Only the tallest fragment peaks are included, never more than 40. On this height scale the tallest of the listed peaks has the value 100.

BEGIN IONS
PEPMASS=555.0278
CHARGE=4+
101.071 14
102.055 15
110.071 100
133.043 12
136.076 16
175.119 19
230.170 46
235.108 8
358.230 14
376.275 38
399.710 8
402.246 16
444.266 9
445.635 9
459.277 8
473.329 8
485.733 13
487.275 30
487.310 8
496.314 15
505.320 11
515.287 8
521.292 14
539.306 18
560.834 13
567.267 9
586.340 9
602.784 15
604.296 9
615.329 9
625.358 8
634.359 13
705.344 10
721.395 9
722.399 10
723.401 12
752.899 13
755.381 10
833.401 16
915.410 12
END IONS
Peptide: (+229.16)-GAEQGS(+79.97)EEEK(+229.16)EEK(+229.16) (99%)
Chemical formula: C81[13C]12H153N19[15N]3O37P
Precursor error: +0.1 ppm
Intensity explained: 40%
Bonds covered: 9 of 12
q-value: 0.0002
Measured neutral mass: 2216.082 Da
Stretches of unproven order: G1-A2, G5-E7
Labelled peaks: {"376.275": "y(1)", "505.320": "y(2)", "634.359": "y(3)", "496.314": "y(4)^2", "560.834": "y(5)^2", "625.358": "y(6)^2", "358.230": "b(2)", "487.275": "b(3)", "615.329": "b(4)", "487.310": "y(2)-H2O", "752.899": "y(9)-H3PO4^2", "459.277": "a(3)", "101.071": "imm Q", "102.055": "imm E", "230.170": "whole tag"}

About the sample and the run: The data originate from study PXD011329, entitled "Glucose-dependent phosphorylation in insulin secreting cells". Sample organism: Rattus norvegicus. Digestion enzyme: trypsin. The peptides were measured on LTQ Orbitrap Elite.